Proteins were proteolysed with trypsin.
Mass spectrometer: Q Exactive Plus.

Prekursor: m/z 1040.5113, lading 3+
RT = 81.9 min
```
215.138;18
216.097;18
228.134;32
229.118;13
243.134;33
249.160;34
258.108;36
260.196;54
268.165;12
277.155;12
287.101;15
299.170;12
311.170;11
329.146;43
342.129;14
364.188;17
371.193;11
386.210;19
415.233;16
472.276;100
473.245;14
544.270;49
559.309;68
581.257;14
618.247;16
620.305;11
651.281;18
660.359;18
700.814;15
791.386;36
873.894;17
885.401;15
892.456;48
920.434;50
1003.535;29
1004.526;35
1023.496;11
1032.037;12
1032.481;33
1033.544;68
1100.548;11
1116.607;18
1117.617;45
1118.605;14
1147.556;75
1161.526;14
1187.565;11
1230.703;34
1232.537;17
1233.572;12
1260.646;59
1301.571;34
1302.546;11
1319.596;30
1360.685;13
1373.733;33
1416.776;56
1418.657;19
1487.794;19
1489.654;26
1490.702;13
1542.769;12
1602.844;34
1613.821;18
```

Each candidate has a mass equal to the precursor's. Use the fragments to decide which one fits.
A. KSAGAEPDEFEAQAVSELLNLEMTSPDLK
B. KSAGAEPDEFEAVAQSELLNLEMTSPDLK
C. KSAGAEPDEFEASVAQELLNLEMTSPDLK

The answer is KSAGAEPDEFEASVAQELLNLEMTSPDLK, option C. b and y ions with a match: 19 for A, 19 for B and 22 for C.

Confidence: 99%
Ion assignments: y4 = 472.28, y10 = 1147.56, y5 = 559.31, y9 = 1033.54, y11 = 1260.65, y2 = 260.20, y8 = 920.43, b6 = 544.27, y16-NH3++ = 892.46, internal AQE = 329.15, y7 = 791.39, internal QE = 258.11, b13-H2O = 1301.57, b10 = 1032.48, y12 = 1373.73, internal EL = 243.13, internal LN = 228.13, b13 = 1319.60, b15 = 1489.65, b14 = 1418.66, internal EL-CO = 215.14, y14-NH3 = 1613.82, y6 = 660.36, internal SAG = 216.10, b13-H2O++ = 651.28, b12 = 1232.54, b17++ = 873.89, b5 = 415.23, b14-H2O++ = 700.81, b9 = 885.40, internal EPD = 342.13, b11++ = 581.26, b11 = 1161.53, internal DL = 229.12, internal VAQ = 299.17, internal QEL = 371.19, b13-NH3 = 1302.55, b21++ = 1100.55